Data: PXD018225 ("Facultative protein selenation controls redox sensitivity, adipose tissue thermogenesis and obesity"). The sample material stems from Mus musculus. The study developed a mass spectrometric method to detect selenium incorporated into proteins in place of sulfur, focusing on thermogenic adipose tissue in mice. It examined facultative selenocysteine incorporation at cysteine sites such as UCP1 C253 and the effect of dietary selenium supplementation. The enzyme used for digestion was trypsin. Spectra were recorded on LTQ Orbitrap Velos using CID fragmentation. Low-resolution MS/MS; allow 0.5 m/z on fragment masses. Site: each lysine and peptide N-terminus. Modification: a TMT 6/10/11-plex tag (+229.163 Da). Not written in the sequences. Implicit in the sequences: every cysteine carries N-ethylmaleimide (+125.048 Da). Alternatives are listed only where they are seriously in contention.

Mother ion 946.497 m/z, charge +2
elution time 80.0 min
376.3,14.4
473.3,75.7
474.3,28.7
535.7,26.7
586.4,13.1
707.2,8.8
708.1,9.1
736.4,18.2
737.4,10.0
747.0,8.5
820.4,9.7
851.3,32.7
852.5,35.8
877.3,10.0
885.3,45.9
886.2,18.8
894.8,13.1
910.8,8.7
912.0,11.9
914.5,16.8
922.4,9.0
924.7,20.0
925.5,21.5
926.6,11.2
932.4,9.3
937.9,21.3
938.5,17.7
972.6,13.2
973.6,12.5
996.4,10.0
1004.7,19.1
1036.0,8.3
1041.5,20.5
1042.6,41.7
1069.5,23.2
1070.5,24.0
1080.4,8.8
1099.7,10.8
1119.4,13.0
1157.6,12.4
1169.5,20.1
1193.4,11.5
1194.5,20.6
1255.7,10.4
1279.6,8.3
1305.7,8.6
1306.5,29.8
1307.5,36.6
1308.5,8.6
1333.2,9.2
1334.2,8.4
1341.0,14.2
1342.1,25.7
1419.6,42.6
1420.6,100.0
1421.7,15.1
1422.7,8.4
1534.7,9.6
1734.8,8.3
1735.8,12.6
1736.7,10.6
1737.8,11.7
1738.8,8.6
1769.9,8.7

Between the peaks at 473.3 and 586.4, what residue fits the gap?
Gap 113.1: leucine or isoleucine (L/I), residue mass 113.1.

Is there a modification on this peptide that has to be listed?
Modifications to report: none.

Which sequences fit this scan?
1. ETFEDCNLLPK	fairly confident, 90%

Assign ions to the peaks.
m/z 376.3: y1
m/z 473.3: y2
m/z 474.3: y2 iso1
m/z 586.4: y3
m/z 736.4: b4
m/z 737.4: b4 iso1
m/z 851.3: b5
m/z 1041.5: y6
m/z 1193.4: b7
m/z 1306.5: b8
m/z 1419.6: b9

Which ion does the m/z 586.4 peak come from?
The peak at m/z 586.4 is assigned to y3, which represents the last 3 residues (LPK), charge 1+.

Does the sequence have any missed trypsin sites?
Missed cleavages: none.

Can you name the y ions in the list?
y1, y2, y3 and y6.